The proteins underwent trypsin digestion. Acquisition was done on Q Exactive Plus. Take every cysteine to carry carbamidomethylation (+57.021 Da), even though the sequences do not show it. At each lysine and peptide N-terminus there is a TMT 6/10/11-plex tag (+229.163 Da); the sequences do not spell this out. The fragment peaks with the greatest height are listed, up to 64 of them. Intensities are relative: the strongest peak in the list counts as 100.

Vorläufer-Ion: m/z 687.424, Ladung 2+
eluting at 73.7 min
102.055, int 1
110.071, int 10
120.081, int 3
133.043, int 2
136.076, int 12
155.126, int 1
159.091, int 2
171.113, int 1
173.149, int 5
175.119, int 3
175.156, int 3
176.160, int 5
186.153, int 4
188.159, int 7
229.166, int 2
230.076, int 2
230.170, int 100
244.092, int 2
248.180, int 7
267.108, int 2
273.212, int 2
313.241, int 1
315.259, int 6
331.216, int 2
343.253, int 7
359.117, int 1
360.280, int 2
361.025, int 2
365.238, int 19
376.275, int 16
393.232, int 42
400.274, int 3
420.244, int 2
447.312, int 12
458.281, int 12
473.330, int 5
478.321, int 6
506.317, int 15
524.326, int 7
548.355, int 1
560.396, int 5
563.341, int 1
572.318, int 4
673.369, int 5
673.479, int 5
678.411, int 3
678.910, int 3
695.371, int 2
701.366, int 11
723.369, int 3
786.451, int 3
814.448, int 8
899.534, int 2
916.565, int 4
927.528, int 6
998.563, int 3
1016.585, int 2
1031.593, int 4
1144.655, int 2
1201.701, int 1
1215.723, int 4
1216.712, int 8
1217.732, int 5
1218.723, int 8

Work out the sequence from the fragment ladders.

The precursor m/z of 687.424 at charge 2+ translates to a neutral mass of 1372.833 Da.

y series read C-terminus first; origin at water plus a proton (19.018):
y1 376.275: +357.257 = K(+229.16)
y2 447.312: +71.037 = A
y3 560.396: +113.084 = L/I
y4 673.479: +113.083 = L/I
y6 916.565: +243.086 = a gap that could be D + Q, or E + N, or G + W
y7 1031.593: +115.028 = a mass that would fit D
Subtracting the last y ion from MH+: 342.25 = L/I with the terminal +229.16

b-ion ladder, read starting at the N-terminus, from a single proton (1.007):
b1 343.253: +342.246 = L/I with the terminal +229.16
b2 458.281: +115.028 = a mass that would fit D
b3 572.318: +114.037 = N
b4 701.366: +129.048 = E
b5 814.448: +113.082 = L/I
b6 927.528: +113.080 = L/I
b7 998.563: +71.035 = A
From the final b ion to the full peptide (MH+, water subtracted): 357.27 = K(+229.16)

Together the steps give L{115.028}NELLAK, with each open stretch written as its mass. I and L are not distinguished.

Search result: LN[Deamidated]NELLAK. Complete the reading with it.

N[Deamidated] weighs 115.027, for the gap of 115.028.
The whole peptide comes to 1372.833 Da, against 1372.833 measured.

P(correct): 99%
Assignments:
376.275  y1 +K
447.312  y2 +A
560.396  y3 +L
673.479  y4 +L
916.565  y6 +NE
1031.593  y7 +N[Deamidated]
343.253  b1 +L
458.281  b2 +N[Deamidated]
572.318  b3 +N
701.366  b4 +E
814.448  b5 +L
927.528  b6 +L
998.563  b7 +A
899.534  y6-NH3
315.259  a1
673.369  a4
786.451  a5
678.411  precursor-H2O^2
678.910  precursor-NH3^2
359.117  internal N[Deamidated]NE
102.055  E immonium
230.170  whole tag